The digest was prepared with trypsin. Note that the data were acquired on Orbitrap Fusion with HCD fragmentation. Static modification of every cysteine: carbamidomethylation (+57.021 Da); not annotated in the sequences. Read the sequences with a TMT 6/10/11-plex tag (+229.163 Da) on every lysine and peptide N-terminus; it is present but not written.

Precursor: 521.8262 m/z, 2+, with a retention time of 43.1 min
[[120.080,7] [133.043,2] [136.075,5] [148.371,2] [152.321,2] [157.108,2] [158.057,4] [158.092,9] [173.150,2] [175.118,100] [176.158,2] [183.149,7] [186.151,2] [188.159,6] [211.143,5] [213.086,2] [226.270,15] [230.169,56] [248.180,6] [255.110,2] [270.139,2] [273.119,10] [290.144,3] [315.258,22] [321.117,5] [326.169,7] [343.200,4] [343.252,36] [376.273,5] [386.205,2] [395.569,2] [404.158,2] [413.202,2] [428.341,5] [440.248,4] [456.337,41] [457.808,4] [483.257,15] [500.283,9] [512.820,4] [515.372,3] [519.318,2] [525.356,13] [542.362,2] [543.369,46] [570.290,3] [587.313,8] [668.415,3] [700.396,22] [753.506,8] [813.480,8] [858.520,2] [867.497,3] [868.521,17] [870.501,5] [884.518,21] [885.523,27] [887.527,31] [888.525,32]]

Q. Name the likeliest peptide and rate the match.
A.
* ILSPLDR | 0.90

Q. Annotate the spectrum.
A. 157.108 y1-H2O; 158.092 y1-NH3; 175.118 y1; 183.149 int PL-CO; 211.143 int PL; 230.169 whole tag; 273.119 y2-NH3; 290.144 y2; 315.258 a1; 326.169 int PLD; 343.252 b1; 386.205 y3-NH3; 413.202 int SPLD; 428.341 a2; 456.337 b2; 483.257 y4-NH3; 500.283 y4; 512.820 precursor-H2O(2+); 515.372 a3; 525.356 b3-H2O; 543.369 b3; 570.290 y5-NH3; 587.313 y5; 700.396 y6; 753.506 b5; 868.521 b6